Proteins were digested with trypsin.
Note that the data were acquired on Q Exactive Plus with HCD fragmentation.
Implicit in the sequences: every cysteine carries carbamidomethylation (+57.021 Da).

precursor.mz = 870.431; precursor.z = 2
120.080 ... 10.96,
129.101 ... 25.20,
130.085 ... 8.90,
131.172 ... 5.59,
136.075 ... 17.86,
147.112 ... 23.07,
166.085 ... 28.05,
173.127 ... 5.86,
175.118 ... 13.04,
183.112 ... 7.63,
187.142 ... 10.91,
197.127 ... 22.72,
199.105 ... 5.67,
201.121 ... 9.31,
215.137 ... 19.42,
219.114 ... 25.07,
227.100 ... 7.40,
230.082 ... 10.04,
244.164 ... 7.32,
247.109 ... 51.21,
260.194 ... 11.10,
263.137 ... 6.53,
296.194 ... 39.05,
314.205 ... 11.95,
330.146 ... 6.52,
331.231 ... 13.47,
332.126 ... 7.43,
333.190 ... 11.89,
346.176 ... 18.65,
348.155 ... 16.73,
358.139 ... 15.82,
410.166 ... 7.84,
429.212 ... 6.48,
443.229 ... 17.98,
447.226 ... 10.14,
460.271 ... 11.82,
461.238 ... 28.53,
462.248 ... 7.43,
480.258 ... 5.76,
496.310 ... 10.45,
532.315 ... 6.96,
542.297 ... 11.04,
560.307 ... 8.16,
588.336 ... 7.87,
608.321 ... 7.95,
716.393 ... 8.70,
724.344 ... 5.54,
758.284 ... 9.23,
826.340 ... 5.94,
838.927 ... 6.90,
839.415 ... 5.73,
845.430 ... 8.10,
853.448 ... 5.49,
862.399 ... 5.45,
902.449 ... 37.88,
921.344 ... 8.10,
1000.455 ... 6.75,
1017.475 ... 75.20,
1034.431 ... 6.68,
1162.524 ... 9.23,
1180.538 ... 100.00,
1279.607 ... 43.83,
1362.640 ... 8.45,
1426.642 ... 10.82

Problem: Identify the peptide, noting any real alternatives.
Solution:
1. LTVM(ox)VYN(deam)GEQQEAIK, probability 99%

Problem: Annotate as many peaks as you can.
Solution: y10 1180.538 | y9 1017.475 | int(VM(ox)) 247.109 | y11 1279.607 | b3-H2O 296.194 | y8 902.449 | b4 461.238 | y1-H2O 129.101 | int(VM(ox)-CO) 219.114 | y1 147.112 | b2-H2O 197.127 | b2 215.137 | int(VM(ox)V) 346.176 | b4-H2O 443.229 | immonium Y 136.075 | int(TVM(ox)) 348.155 | y3 331.231 | b3 314.205 | y4 460.271 | y2 260.194 | b5-H2O 542.297 | a2 187.142 | y12 1426.642 | b5-CH4SO 496.310 | int(TVM(ox)V) 447.226 | int(TV) 201.121 | y10-H2O 1162.524 | y1-NH3 130.085 | y6 716.393 | y12-CH4SO 1362.640 | b5 560.307 | y7 845.430 | y5 588.336 | int(TV-H2O) 183.112 | a5 532.315 | y9-NH3 1000.455 | int(VY) 263.137 | int(TVM(ox)-H2O) 330.146 | int(TV-CO) 173.127

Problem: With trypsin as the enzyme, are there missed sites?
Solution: None.